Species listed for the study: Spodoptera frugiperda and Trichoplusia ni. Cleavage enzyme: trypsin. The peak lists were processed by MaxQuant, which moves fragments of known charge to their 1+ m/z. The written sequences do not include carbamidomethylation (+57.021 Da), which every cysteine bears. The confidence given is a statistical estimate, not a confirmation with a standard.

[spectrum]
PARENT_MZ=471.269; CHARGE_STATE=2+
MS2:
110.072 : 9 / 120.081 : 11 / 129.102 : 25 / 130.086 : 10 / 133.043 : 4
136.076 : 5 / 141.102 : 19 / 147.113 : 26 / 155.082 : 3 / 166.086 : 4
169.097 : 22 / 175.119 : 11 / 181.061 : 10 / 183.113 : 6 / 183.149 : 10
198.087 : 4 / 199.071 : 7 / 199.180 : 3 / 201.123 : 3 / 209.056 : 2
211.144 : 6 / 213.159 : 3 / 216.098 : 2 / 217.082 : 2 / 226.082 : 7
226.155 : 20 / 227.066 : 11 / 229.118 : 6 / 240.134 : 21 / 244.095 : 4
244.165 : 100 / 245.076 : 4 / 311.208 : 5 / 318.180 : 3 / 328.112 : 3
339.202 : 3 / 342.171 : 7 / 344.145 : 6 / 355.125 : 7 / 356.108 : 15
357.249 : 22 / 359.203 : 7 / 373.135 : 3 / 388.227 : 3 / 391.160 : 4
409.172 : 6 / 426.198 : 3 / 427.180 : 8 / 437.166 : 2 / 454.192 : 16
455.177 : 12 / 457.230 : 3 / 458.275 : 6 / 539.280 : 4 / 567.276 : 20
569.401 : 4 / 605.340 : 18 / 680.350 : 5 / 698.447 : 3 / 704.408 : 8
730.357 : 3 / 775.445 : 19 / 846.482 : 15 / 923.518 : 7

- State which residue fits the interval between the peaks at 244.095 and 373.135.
  It works out to 129.040, which fits glutamate (E) (residue mass 129.043).

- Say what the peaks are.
  147.113 (y1), 244.165 (y2), 357.249 (y3), 569.401 (y5), 698.447 (y6), 244.095 (b2), 373.135 (b3), 129.102 (y1-H2O), 130.086 (y1-NH3), 226.155 (y2-H2O), 226.082 (b2-H2O), 227.066 (b2-NH3), 355.125 (b3-H2O), 356.108 (b3-NH3), 454.192 (b4-H2O), 455.177 (b4-NH3), 567.276 (b5-H2O), 216.098 (a2), 183.149 (internal LP-CO), 201.123 (internal EV-CO), 211.144 (internal LP), 213.159 (internal VI), 217.082 (internal DE-CO), 229.118 (internal EV), 245.076 (internal DE), 344.145 (internal DEV), 457.230 (internal DEVI)

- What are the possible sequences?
  QDEVILPK
Probability correct: 0.99
Close rivals: -